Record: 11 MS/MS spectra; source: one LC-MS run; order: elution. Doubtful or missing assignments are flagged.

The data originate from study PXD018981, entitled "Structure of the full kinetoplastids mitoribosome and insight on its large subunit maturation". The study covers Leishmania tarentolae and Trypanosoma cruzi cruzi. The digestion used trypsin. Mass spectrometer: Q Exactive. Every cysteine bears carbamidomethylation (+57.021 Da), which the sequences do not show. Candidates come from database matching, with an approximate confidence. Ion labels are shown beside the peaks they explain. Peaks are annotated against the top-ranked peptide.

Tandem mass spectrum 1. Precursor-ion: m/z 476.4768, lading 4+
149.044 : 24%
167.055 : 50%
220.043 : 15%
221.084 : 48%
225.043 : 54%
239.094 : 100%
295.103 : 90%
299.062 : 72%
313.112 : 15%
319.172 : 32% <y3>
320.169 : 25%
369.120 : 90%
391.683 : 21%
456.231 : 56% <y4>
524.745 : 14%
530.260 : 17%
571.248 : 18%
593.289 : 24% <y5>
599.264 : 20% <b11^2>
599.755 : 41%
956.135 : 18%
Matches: {"RGTQSHNNNMGLHHSGR": "90%"}
PTMs: none
Cleavages seen: 4 of 16

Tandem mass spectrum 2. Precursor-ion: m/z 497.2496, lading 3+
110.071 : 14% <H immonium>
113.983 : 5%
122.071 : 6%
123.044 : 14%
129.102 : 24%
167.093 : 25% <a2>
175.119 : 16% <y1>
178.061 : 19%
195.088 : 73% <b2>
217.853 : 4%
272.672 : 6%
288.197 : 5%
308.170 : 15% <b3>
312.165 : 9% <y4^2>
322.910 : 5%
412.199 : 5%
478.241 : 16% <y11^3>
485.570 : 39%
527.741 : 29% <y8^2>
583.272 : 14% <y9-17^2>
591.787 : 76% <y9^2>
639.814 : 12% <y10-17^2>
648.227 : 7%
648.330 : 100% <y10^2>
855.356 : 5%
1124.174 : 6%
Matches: {"GHLKAACEEYRR": "90%"}
PTMs: only the fixed ones
Cleavages seen: 6 of 11

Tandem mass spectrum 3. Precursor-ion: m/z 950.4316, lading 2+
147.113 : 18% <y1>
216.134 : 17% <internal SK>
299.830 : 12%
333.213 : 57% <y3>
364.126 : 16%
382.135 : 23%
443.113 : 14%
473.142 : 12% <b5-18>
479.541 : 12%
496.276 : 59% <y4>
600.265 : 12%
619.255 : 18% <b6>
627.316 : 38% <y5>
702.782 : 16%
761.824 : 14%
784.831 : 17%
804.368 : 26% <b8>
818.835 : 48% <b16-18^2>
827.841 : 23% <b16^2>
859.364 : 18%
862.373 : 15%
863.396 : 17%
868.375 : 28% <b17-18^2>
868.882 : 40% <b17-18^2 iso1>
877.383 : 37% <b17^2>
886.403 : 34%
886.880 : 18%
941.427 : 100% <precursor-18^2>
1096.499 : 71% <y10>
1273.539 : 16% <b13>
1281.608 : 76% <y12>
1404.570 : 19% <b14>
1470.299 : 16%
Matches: {"EGGCSKGKGGSMHMYSVK": "90%"}
PTMs: only the fixed ones
Cleavages seen: 7 of 17

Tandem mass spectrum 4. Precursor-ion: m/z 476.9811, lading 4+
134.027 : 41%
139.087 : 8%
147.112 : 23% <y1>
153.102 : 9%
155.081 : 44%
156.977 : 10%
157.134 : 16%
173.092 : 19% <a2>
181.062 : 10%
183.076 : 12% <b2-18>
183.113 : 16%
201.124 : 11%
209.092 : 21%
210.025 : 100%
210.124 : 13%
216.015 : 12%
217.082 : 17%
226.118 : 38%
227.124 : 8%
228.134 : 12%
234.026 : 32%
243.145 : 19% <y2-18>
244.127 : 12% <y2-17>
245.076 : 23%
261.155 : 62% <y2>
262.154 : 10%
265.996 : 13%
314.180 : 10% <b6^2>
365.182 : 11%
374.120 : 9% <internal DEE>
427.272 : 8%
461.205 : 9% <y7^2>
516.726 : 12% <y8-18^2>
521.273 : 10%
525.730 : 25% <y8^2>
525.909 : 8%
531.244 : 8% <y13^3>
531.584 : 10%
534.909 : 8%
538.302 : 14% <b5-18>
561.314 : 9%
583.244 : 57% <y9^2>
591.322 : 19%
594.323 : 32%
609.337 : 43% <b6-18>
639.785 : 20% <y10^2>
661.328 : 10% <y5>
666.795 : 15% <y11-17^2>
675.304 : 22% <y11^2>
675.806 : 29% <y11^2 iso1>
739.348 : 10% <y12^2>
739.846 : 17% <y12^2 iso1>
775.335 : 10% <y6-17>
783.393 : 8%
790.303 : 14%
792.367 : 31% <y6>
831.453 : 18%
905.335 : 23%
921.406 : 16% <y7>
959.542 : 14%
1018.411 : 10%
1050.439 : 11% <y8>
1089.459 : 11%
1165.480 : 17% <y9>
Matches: {"EALNKALDEEMERDNK": "99%"}
PTMs: none
Cleavages seen: 11 of 15

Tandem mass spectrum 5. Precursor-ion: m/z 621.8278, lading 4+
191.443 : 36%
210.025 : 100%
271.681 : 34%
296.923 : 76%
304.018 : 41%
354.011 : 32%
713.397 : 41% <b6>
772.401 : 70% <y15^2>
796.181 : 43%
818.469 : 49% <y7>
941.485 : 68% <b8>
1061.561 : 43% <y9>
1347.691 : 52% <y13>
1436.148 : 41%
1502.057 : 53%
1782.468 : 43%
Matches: {"SLLQRDPMPVAGSANETELTKAR": "60%"}

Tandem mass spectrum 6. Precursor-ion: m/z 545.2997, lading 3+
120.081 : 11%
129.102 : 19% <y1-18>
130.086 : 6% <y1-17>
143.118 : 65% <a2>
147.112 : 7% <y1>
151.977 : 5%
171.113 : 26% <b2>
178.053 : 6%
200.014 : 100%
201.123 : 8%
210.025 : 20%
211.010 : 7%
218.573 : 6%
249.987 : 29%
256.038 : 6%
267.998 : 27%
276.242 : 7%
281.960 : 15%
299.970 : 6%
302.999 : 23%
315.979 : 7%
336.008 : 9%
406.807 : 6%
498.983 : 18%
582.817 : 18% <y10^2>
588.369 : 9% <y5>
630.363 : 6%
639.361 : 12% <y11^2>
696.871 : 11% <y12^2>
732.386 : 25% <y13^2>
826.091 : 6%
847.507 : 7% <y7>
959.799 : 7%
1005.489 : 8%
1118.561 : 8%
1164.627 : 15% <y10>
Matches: {"GLADISTEMKELAKK": "99%"}
PTMs: none
Cleavages seen: 7 of 14

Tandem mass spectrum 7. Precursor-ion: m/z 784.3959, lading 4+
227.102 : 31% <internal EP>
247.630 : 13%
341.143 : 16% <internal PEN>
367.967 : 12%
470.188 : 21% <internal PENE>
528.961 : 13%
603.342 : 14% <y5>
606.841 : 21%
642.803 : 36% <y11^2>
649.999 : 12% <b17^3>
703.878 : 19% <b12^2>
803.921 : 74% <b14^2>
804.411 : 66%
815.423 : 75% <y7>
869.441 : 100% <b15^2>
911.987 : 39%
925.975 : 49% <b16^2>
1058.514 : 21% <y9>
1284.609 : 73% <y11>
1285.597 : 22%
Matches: {"NREEPVRLQVNAAEMIPENEPDTLNQK": "90%"}
PTMs: none
Cleavages seen: 8 of 26

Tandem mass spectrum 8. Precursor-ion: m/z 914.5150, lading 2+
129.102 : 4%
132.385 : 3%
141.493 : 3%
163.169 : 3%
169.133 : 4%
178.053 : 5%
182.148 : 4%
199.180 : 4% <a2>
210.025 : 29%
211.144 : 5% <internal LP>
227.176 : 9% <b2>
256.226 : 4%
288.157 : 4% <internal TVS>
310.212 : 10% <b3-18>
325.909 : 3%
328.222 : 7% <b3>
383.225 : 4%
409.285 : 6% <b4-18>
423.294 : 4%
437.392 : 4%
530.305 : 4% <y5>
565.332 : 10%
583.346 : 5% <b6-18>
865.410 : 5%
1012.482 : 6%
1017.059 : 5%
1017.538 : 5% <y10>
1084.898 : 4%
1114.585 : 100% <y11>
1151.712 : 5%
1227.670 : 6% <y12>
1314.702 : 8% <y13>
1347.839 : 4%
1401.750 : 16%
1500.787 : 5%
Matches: {"LLTVSSLPGTTVEANAVR": "90%"}
PTMs: none
Cleavages seen: 7 of 17

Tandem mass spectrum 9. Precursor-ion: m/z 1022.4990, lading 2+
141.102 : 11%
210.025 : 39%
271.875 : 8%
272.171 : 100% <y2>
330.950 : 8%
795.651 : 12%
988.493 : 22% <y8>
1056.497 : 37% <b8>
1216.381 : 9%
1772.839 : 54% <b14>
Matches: {"AIHRYNWDPLPMYDPR": "60%"}

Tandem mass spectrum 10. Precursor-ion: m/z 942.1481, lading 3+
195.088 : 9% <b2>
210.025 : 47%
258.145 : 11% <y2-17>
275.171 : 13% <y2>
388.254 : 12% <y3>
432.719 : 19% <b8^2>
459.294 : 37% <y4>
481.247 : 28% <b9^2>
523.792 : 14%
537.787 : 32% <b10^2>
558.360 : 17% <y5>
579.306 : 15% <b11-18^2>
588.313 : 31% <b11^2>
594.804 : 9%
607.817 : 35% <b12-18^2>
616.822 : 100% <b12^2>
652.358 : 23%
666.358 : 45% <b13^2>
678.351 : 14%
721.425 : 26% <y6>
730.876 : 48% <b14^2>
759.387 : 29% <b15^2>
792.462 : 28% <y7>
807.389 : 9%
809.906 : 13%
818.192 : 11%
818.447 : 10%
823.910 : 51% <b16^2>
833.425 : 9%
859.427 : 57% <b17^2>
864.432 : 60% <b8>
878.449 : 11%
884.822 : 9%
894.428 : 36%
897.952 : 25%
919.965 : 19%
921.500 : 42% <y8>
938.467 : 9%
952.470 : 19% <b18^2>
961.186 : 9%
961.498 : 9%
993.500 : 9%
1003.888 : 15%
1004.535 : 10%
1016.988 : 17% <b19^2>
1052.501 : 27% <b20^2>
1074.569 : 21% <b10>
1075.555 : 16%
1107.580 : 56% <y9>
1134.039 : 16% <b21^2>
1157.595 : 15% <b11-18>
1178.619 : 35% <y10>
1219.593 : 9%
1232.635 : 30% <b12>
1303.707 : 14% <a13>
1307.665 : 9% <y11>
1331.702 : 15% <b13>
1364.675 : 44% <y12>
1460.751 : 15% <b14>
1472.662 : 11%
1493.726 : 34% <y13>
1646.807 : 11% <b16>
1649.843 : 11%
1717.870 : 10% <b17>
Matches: {"HGEIREAAPLTGVEGEAWEAYVALQK": "99%"}
PTMs: none
Cleavages seen: 18 of 25

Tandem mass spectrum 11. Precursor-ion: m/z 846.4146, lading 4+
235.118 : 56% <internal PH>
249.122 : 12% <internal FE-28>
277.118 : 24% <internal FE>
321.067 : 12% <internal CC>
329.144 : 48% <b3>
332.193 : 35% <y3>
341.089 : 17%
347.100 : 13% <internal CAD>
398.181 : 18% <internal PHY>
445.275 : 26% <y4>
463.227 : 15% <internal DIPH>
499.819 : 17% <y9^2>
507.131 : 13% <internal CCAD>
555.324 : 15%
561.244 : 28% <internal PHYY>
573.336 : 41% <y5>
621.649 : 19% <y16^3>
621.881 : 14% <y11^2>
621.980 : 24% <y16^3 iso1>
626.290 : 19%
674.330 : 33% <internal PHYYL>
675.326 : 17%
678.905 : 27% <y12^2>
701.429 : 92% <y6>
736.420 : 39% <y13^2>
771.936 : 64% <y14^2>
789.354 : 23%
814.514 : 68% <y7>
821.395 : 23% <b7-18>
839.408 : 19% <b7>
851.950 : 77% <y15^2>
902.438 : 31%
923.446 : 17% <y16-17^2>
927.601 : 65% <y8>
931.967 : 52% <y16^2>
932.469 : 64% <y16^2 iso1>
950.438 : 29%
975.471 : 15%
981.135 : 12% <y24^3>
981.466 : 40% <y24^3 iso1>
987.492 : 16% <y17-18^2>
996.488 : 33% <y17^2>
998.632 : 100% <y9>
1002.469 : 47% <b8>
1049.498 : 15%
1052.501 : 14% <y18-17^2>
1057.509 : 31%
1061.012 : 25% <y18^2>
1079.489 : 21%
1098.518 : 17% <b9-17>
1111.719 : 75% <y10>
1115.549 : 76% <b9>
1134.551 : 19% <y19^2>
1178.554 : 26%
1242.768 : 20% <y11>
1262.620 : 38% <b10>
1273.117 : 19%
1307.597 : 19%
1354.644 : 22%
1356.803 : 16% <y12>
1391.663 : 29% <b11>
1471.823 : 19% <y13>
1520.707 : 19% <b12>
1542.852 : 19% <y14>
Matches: {"NVDIPHYYLFEECCADNMLALIKQLNAK": "99%"}
PTMs: only the fixed ones
Cleavages seen: 21 of 27